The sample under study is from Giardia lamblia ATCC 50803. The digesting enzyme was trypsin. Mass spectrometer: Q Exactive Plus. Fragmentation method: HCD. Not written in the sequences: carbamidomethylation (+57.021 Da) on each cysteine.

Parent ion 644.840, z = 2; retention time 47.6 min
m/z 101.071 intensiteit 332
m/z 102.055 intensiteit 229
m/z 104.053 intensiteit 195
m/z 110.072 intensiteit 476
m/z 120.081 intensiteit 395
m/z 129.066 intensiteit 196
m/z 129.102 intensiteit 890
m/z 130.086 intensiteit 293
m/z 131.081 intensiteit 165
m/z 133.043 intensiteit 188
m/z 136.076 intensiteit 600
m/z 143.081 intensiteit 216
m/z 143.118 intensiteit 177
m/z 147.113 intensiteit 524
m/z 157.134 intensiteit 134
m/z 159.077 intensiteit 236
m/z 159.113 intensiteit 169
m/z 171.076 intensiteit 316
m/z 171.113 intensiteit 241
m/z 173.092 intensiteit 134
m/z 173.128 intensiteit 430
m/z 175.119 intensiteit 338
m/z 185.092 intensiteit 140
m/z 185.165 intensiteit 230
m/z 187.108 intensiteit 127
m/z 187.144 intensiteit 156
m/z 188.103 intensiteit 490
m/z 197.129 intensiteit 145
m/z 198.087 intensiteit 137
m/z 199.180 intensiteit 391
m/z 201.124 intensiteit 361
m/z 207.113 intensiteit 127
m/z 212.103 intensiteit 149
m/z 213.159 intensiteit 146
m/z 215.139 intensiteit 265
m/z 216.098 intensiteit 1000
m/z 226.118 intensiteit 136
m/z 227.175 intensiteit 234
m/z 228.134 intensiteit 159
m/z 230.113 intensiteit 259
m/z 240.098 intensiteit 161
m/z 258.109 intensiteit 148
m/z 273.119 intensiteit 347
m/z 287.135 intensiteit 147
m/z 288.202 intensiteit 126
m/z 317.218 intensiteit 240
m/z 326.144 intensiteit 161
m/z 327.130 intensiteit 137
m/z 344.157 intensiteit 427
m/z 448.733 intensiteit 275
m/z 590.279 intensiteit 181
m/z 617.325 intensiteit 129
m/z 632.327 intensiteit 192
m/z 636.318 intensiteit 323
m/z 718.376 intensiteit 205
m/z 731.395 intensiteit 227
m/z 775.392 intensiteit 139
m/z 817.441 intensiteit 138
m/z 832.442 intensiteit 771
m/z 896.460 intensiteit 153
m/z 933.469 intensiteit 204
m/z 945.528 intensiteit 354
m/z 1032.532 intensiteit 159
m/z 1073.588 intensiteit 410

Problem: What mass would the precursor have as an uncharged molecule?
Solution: Result 1287.665 Da; calc: (m/z − 1.00728) × 2.

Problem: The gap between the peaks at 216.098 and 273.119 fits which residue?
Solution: Delta = 57.021; match: glycine (G) (residue mass 57.021).

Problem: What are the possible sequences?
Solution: NTGAITVEADGIK (0.99)

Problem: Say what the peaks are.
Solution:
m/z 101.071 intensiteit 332 none
m/z 102.055 intensiteit 229 immonium E
m/z 104.053 intensiteit 195 none
m/z 110.072 intensiteit 476 none
m/z 120.081 intensiteit 395 none
m/z 129.066 intensiteit 196 none
m/z 129.102 intensiteit 890 y1-H2O
m/z 130.086 intensiteit 293 y1-NH3
m/z 131.081 intensiteit 165 none
m/z 133.043 intensiteit 188 none
m/z 136.076 intensiteit 600 none
m/z 143.081 intensiteit 216 none
m/z 143.118 intensiteit 177 none
m/z 147.113 intensiteit 524 y1
m/z 157.134 intensiteit 134 none
m/z 159.077 intensiteit 236 none
m/z 159.113 intensiteit 169 none
m/z 171.076 intensiteit 316 none
m/z 171.113 intensiteit 241 none
m/z 173.092 intensiteit 134 none
m/z 173.128 intensiteit 430 none
m/z 175.119 intensiteit 338 none
m/z 185.092 intensiteit 140 none
m/z 185.165 intensiteit 230 none
m/z 187.108 intensiteit 127 none
m/z 187.144 intensiteit 156 none
m/z 188.103 intensiteit 490 a2
m/z 197.129 intensiteit 145 none
m/z 198.087 intensiteit 137 b2-H2O
m/z 199.180 intensiteit 391 none
m/z 201.124 intensiteit 361 none
m/z 207.113 intensiteit 127 none
m/z 212.103 intensiteit 149 int. TGA-H2O
m/z 213.159 intensiteit 146 none
m/z 215.139 intensiteit 265 none
m/z 216.098 intensiteit 1000 b2
m/z 226.118 intensiteit 136 none
m/z 227.175 intensiteit 234 none
m/z 228.134 intensiteit 159 none
m/z 230.113 intensiteit 259 int. TGA
m/z 240.098 intensiteit 161 none
m/z 258.109 intensiteit 148 none
m/z 273.119 intensiteit 347 b3
m/z 287.135 intensiteit 147 none
m/z 288.202 intensiteit 126 none
m/z 317.218 intensiteit 240 y3
m/z 326.144 intensiteit 161 b4-H2O
m/z 327.130 intensiteit 137 b4-NH3
m/z 344.157 intensiteit 427 b4
m/z 448.733 intensiteit 275 none
m/z 590.279 intensiteit 181 none
m/z 617.325 intensiteit 129 none
m/z 632.327 intensiteit 192 y6
m/z 636.318 intensiteit 323 none
m/z 718.376 intensiteit 205 none
m/z 731.395 intensiteit 227 y7
m/z 775.392 intensiteit 139 none
m/z 817.441 intensiteit 138 none
m/z 832.442 intensiteit 771 y8
m/z 896.460 intensiteit 153 none
m/z 933.469 intensiteit 204 none
m/z 945.528 intensiteit 354 y9
m/z 1032.532 intensiteit 159 none
m/z 1073.588 intensiteit 410 y11

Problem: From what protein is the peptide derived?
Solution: C4 group specific protein (GL50803_0013747, A8BTP1, Giardia intestinalis), residues 139 to 151.

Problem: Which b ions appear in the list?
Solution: b2, b3 and b4.